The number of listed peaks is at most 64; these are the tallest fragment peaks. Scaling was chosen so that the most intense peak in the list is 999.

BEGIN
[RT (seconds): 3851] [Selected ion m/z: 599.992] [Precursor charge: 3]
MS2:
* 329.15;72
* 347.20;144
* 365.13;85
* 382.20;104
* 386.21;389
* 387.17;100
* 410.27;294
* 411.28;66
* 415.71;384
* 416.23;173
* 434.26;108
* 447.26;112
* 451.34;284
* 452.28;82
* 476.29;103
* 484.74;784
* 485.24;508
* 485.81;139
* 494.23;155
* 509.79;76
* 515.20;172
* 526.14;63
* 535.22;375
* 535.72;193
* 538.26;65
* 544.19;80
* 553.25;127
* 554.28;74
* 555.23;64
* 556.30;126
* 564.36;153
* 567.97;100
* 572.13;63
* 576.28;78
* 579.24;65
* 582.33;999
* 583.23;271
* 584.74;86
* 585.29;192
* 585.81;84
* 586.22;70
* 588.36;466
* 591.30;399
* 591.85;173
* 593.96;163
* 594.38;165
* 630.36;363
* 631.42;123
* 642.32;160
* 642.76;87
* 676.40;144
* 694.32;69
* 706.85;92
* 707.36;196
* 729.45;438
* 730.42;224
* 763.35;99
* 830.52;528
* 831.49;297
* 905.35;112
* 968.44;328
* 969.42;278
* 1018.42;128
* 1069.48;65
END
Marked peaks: 329.15 y(3), 386.21 y(4), 515.20 y(5), 968.44 y(9), 484.74 y(9)(2+), 1069.48 y(10), 535.22 y(10)(2+), 584.74 y(11)(2+), 434.26 b(1), 630.36 b(3), 729.45 b(4), 830.52 b(5), 415.71 b(5)(2+), 642.32 b(9)(2+), 707.36 b(10)(2+), 593.96 p-H2O(3+), 387.17 y(4) iso1, 631.42 b(3) iso1, 730.42 b(4) iso1, 831.49 b(5) iso1
Top candidate: (tmtpro)-EPVVTPQDLEGPGR
Estimated probability: 99%
Formula: C72[13C]7H129N19[15N]2O26; Monoisotopic mass: 1796.9593 Da; Backbone bonds with an ion: 7 of 13; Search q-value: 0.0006; Taxon: Homo sapiens

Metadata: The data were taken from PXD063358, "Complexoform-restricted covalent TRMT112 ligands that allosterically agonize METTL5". Sample source (organism): Homo sapiens. Digestion was done with trypsin. Fragmentation mode: CID. Fragment tolerance: 0.5 m/z.